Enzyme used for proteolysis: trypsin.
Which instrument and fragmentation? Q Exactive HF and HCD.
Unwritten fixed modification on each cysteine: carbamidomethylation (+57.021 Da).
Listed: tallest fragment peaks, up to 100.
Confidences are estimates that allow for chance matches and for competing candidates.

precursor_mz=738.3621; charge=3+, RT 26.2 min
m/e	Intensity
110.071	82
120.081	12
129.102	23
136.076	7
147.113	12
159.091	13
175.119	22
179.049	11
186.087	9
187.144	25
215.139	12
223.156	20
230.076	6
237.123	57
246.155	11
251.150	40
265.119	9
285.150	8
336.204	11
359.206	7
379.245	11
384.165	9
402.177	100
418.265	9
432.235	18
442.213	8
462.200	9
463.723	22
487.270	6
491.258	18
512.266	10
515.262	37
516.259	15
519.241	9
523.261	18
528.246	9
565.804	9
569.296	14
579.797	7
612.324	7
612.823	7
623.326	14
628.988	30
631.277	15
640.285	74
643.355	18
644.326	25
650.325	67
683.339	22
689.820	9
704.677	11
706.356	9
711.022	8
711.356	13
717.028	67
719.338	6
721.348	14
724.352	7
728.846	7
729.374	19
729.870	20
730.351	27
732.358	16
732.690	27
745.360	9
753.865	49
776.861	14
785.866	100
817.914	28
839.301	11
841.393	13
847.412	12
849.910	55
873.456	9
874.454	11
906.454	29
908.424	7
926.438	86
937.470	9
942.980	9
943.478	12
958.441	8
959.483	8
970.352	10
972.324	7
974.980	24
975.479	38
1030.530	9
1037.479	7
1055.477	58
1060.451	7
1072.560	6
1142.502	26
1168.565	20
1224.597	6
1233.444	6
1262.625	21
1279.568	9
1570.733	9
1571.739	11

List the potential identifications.
#1 TYHLKPGTM(ox)IEWGNHWAR [0.99]

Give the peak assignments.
{"immonium H": 110.071, "immonium Y": 136.076, "immonium W": 159.091, "y1+": 175.119, "int. HL-CO": 223.156, "a2+": 237.123, "y2+": 246.155, "int. HL": 251.150, "b2+": 265.119, "y4++": 285.150, "int. HLK": 379.245, "b3-H2O+": 384.165, "b3+": 402.177, "y3+": 432.235, "y7++": 463.723, "a4+": 487.270, "b4+": 515.262, "y8-H2O++": 519.241, "b9++": 523.261, "y8++": 528.246, "y4+": 569.296, "b10++": 579.797, "b5+": 643.355, "b11++": 644.326, "y16+++": 650.325, "y5+": 683.339, "y17+++": 704.677, "prec-CH4SO+++": 717.028, "b12-NH3++": 728.846, "prec-H2O+++": 732.358, "prec-NH3+++": 732.690, "y13-CH4SO++": 753.865, "y13-H2O++": 776.861, "y13++": 785.866, "y14-CH4SO++": 817.914, "y14-NH3++": 841.393, "y14++": 849.910, "y15-CH4SO++": 874.454, "y15++": 906.454, "y7+": 926.438, "y16-CH4SO++": 942.980, "y16-CH4SO++ isotope": 943.478, "y16++": 974.980, "y16++ isotope": 975.479, "y8-H2O+": 1037.479, "y8+": 1055.477, "y9+": 1168.565, "y13+": 1570.733, "y13+ isotope": 1571.739}
Likely co-fragmented peptide: VVHSFDMEDIGTK/2 at m/z 739.36, with y1+ 147.113, b3+ 336.204, y4+ 418.265, y10+ 1142.502, y11+ 1279.568